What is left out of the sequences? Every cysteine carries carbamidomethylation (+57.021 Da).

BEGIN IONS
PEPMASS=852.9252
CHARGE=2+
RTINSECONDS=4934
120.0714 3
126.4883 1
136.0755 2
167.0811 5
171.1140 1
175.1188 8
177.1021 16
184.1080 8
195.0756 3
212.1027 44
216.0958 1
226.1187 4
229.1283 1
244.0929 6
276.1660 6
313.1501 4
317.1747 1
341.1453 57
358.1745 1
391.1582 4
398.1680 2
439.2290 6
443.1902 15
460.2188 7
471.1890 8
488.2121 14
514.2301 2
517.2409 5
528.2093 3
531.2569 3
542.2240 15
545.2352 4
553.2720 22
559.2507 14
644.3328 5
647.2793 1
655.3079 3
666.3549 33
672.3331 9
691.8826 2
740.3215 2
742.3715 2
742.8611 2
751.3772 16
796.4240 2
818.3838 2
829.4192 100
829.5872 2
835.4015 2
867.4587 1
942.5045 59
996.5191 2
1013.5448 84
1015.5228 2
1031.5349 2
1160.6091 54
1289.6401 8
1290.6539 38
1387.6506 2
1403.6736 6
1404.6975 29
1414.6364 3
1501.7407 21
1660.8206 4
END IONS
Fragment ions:
136.0755  immonium Y
175.1188  y1
177.1021  a2
184.1080  int PN-CO
212.1027  int PN
216.0958  int NE-CO
244.0929  int NE
276.1660  y2
341.1453  int PNE
391.1582  int NEF
439.2290  y3
488.2121  int FPNE
517.2409  a5
528.2093  b5-NH3
545.2352  b5
553.2720  y4
559.2507  int PNEFA
666.3549  y5
672.3331  int PNEFAI
829.4192  y6
942.5045  y7
996.5191  y8-NH3
1013.5448  y8
1160.6091  y9
1289.6401  y10
Putative peptide: GFPNEFAIYLNYTR
Estimated probability: 99%
Runners-up: none in contention
Mods: none
Monoisotopic mass: 1703.8308 Da
Explained intensity: 72%
Bond coverage: 10 of 13
Protein match: non-specific serine/threonine protein kinase (SMACR_01363, A0A8S8ZYD9)
Position in protein: 246-259
Protein's organism: Sordaria macrospora
Order not shown by the fragments: G1-N4

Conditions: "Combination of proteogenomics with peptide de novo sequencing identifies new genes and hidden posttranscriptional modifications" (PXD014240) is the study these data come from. Source species: Sordaria macrospora. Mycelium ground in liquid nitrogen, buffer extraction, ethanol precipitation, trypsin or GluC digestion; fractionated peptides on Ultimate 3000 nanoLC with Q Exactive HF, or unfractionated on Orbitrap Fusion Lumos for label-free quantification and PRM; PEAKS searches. Sample details: strain: R19027 (wild type); genotype: wild type; genome: PRJNA391581; material: mycelium; time: 7 days; medium: BMM liquid medium; method: trypsin digestion, pH 8. The protein sample was treated with trypsin for digestion.